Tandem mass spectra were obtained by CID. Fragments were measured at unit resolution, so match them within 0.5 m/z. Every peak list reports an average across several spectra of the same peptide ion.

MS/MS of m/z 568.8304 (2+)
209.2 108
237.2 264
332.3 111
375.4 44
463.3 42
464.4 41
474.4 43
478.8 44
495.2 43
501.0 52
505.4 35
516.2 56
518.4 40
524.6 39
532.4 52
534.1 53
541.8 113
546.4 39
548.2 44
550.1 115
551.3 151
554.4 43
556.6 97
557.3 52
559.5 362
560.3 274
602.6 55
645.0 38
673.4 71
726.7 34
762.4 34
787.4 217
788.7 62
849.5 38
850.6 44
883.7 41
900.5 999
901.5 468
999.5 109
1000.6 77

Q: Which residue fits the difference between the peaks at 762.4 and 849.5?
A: A gap of 87.1 fits serine (S), residue mass 87.0.

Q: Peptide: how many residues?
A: The peptide has 10 residues.

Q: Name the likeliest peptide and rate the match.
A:
1. HVLNAQVSIR (prob. 99%)

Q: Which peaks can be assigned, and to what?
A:
mz,ion
209.2,a2
237.2,b2
332.3,b3-H2O or b6^2+
375.4,y3
474.4,y4
518.4,b5-NH3
559.5,p-H2O^2+
673.4,y6
762.4,b7
787.4,y7
849.5,b8
900.5,y8
901.5,y8 isotope
999.5,y9
1000.6,y9 isotope